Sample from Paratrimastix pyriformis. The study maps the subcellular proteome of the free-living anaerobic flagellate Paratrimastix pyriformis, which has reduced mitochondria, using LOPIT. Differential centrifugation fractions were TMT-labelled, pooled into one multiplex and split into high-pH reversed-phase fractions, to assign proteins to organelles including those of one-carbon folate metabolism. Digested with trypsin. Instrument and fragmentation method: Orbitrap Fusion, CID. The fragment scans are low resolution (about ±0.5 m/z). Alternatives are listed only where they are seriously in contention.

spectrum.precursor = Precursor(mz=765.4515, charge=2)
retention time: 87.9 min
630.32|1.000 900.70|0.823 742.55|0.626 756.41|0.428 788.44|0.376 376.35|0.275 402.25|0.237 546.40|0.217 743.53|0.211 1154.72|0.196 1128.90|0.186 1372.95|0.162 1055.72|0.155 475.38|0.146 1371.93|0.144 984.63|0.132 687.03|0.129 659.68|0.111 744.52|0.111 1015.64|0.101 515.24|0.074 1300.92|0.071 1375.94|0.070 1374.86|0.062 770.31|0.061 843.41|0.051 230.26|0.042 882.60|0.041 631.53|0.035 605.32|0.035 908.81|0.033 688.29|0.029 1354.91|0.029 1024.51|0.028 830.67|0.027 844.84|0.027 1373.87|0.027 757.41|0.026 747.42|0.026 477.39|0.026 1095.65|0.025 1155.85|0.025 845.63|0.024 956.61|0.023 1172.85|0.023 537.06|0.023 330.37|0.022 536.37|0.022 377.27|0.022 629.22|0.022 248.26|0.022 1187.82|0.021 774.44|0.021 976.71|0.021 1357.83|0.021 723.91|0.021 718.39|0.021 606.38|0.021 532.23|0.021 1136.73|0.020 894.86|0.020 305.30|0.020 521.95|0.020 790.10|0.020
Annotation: y1 +K(tmt) 376.35, y2 +V 475.38, y3 +A 546.40, y5 +PV 742.55, y7 +GT 900.70, y8 +D 1015.64, y9 +L 1128.90, b2 +(tmt)-GD 402.25, b3 +L 515.24, b4 +D 630.32, b6 +GT 788.44, b8 +PV 984.63, b9 +A 1055.72, b10 +V 1154.72, y7-18 882.60, b10-18 1136.73, a8 956.61, prec-18^2 756.41, y1 M+1 377.27, y5 M+1 743.53, b10 M+1 1155.85
Proposed peptides:
1) (tmt)-GDLDGTPVAVK(tmt) [near certain, 99%]
Mods: a TMT 6/10/11-plex tag on the N-terminus and a TMT 6/10/11-plex tag on K11
Formula: C62[13C]8H118N14[15N]2O21
Calculated monoisotopic mass: 1528.8867 Da
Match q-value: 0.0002